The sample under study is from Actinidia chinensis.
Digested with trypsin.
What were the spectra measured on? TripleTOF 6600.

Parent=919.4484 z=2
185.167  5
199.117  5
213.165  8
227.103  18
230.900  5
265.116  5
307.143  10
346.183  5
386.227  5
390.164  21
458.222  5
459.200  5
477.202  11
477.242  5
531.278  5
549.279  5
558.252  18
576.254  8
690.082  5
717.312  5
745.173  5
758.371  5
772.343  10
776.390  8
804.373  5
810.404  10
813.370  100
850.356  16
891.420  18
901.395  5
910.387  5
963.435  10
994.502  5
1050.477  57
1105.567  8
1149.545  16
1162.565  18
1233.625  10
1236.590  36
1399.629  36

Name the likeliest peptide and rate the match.
LVPEYSVSLDEEGIC(+57.02)K [99%]

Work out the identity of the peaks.
185.167 [a2]; 227.103 [internal PE]; 307.143 [y2]; 390.164 [internal PEY]; 477.242 [y4]; 717.312 [y6-H2O]; 804.373 [y14-H2O 2+]; 813.370 [y14 2+]; 850.356 [y7]; 963.435 [y8]; 1050.477 [y9]; 1149.545 [y10]; 1236.590 [y11]; 1399.629 [y12]

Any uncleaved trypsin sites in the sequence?
It has none.

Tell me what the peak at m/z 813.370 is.
Identity of m/z 813.370: y14 2+ - the last 14 residues (PEYSVSLDEEGICK), charge 2+.

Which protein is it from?
Coatomer subunit delta (CEY00_Acc10970, A0A2R6R1D3), residues 88 to 103; the same sequence is also encoded elsewhere (other genes: 1).

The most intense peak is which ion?
m/z 813.370 represents y14 2+, namely the last 14 residues (PEYSVSLDEEGICK), charge 2+.